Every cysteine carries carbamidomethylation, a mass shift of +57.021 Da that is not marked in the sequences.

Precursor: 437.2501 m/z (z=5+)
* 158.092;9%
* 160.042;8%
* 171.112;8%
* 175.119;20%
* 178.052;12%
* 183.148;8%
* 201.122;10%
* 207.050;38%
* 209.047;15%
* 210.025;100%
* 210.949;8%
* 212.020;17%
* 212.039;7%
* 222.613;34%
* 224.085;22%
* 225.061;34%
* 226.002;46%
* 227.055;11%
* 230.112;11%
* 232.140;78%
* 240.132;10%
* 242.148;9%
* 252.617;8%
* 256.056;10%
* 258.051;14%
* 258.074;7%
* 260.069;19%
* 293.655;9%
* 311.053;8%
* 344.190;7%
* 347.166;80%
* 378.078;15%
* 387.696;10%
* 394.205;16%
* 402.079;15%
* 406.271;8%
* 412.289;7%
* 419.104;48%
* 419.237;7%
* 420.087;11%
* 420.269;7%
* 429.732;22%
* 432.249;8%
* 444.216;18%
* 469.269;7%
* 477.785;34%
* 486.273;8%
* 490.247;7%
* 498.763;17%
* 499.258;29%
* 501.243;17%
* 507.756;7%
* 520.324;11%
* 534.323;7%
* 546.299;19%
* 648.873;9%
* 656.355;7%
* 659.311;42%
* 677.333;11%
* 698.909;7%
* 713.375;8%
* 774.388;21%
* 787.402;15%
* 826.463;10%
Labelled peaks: 175.119: y1; 232.140: y2; 347.166: y3; 444.216: y4; 222.613: y4++; 501.243: y5; 659.311: y7; 787.402: y8; 394.205: y8++; 412.289: b4; 420.269: b8++; 477.785: b9++; 534.323: b10++; 648.873: b12++; 158.092: y1-NH3; 498.763: y10-H2O++; 499.258: y10-NH3++; 469.269: b9-NH3++; 344.190: internal-KGTG
Leading candidate: KLAVEKGIDLTQVKGTGPDGR, probability 0.99
Theoretical neutral mass: 2181.2117 Da
Mass error: +1.1 ppm
Protein: Dihydrolipoyllysine-residue acetyltransferase component of pyruvate dehydrogenase complex, mitochondrial (DLAT, P10515)
Residues: 363-383
Species: Homo sapiens
Neutral mass: 2181.214 Da

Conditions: The study's record names Homo sapiens and Mus musculus. Protease for the digest: trypsin. The peptides were measured on Q Exactive.